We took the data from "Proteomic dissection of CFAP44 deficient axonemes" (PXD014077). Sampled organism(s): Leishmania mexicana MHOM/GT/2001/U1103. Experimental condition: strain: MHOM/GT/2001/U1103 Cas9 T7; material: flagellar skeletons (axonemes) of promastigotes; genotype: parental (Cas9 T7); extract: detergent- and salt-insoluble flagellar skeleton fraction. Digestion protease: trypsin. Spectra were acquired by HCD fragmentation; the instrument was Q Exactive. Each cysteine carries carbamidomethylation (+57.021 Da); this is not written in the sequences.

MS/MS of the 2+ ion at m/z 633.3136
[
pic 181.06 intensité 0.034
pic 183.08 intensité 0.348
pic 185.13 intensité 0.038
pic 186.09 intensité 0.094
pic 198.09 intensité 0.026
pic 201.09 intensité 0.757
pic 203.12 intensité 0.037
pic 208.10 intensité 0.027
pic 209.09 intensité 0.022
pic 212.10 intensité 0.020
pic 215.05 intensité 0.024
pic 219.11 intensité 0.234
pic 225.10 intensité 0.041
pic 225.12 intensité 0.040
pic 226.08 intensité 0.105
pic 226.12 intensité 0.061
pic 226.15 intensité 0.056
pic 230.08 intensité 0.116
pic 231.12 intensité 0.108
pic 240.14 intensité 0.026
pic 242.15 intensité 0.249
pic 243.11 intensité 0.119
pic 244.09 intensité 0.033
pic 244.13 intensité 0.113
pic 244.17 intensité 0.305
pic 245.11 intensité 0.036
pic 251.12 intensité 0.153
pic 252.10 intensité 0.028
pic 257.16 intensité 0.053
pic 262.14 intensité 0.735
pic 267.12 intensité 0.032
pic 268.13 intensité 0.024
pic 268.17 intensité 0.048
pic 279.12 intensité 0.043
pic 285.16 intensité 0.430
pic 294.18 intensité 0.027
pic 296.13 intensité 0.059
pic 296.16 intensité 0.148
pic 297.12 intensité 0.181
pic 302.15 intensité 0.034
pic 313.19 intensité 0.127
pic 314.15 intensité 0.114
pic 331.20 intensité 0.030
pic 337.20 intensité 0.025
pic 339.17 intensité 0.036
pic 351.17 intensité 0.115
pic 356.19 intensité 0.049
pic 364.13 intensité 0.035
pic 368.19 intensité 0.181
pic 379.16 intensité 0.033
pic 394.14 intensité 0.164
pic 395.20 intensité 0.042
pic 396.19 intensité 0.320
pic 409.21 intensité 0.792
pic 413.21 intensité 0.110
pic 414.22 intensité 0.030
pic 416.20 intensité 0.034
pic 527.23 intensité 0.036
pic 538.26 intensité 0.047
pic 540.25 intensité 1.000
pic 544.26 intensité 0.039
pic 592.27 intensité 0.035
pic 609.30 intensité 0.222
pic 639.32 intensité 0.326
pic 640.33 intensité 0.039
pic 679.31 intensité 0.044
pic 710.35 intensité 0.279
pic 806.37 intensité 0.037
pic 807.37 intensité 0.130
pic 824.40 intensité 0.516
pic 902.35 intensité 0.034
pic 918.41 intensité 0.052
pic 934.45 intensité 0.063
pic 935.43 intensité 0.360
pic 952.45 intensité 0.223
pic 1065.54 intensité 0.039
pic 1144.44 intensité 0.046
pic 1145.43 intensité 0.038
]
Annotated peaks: 262.14 y2; 409.21 y3; 540.25 y4; 639.32 y5; 710.35 y6; 824.40 y7; 952.45 y8; 1065.54 y9; 201.09 b2; 244.13 y2-H2O; 245.11 y2-NH3; 807.37 y7-NH3; 934.45 y8-H2O; 935.43 y8-NH3; 183.08 b2-H2O; 296.16 b3-H2O; 538.26 b5-H2O; 609.30 b6-H2O; 185.13 internal AL; 186.09 internal NA; 203.12 internal VM-CO; 231.12 internal VM; 242.15 internal LQ; 243.11 internal QN; 251.12 internal MF-CO; 279.12 internal MF; 285.16 internal NAV; 302.15 internal AVM; 313.19 internal ALQ; 314.15 internal QNA; 356.19 internal LQN; 394.14 internal MFD; 413.21 internal QNAV; 416.20 internal NAVM
Rank 1: EALQNAVMFDK
Certainty: 99%
Modified residues: none
Monoisotopic mass: 1264.6122 Da
Intensity explained: 74%
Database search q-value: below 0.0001
Precursor neutral mass: 1264.613 Da
Residues whose order the peaks leave open: E1-A2, D10-K11